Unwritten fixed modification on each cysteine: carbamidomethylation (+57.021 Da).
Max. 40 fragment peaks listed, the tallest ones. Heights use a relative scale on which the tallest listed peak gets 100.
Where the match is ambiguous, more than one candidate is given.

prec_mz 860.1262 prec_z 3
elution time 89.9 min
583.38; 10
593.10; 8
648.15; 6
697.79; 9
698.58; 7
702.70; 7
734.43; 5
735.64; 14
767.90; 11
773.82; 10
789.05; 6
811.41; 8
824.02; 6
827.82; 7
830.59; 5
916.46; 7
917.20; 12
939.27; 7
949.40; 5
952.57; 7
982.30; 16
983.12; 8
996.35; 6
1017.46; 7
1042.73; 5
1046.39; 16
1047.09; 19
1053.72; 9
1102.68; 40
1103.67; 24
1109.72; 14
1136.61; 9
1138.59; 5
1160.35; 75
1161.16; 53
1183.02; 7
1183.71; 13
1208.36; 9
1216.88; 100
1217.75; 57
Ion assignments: 1183.71 = b11+, 916.46 = b17++, 982.30 = b18++ +M, 1046.39 = b19++ +Q, 1102.68 = b20++ +L, 735.64 = b20+++, 1160.35 = b21++ +D, 773.82 = b21+++, 1216.88 = b22++ +I, 583.38 = b11-H2O++
Top hit: ITPGKPYILTVPGHLDEMQLDIQ (strong)
Modified residues: none
Molecular formula: C117H188N28O35S
Theoretical neutral mass: 2577.3513 Da
Error: +2.1 ppm
Backbone bonds with an ion: 7 of 22

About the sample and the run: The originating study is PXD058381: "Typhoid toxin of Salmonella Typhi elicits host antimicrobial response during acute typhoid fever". The biological material was derived from Homo sapiens. Plasma proteomics of human participants challenged with wild-type toxigenic or toxin-negative Salmonella Typhi, compared with uninfected baseline samples. The study asks which host proteins are released in response to typhoid toxin during bacteraemia. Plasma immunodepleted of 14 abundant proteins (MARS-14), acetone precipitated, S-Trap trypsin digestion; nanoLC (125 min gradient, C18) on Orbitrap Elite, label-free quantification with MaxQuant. Conditions of this sample: material: blood plasma, immunodepleted of 14 abundant proteins. Proteins were digested with trypsin. Mass spectrometer: LTQ Orbitrap Elite. Fragmentation method: CID. Expect fragment mass errors of up to 0.5 m/z.